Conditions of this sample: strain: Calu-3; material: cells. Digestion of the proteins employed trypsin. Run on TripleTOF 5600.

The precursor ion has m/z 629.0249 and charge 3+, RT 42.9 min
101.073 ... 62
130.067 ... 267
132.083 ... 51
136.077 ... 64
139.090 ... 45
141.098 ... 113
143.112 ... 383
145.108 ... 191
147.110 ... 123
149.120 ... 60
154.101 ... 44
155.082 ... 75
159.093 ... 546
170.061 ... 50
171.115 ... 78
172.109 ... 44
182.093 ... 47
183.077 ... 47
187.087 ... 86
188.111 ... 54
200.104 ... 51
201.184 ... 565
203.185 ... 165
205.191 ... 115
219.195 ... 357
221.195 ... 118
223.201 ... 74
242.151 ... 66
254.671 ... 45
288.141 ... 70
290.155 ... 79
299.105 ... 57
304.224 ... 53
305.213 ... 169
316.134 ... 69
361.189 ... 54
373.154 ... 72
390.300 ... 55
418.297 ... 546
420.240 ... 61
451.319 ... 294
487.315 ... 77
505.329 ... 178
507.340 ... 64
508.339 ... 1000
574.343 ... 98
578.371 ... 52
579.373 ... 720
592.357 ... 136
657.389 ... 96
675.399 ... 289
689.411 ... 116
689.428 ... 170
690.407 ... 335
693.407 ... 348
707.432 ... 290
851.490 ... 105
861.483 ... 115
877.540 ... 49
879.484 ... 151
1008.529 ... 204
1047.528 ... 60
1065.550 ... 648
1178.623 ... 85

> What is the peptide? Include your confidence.
[iTRAQ8plex]-LSSTWEGIQAGK[iTRAQ8plex] 99%

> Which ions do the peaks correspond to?
508.339: y2
579.373: y3
1065.550: b7
159.093: immonium W
418.297: b1
693.407: b4
690.407: y4-NH3
451.319: y1
707.432: y4
675.399: b4-H2O
1008.529: b6
505.329: b2
689.428: y4-H2O
305.213: tag ion
879.484: b5
592.357: b3
861.483: b5-H2O
851.490: a5
574.343: b3-H2O
1178.623: b8
487.315: b2-H2O
242.151: internal-IQ
1047.528: b7-H2O
390.300: a1
200.104: internal-QA
877.540: y6
254.671: y2++
172.109: internal-QA-CO

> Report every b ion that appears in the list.
b1, b2, b3, b4, b5, b6, b7 and b8.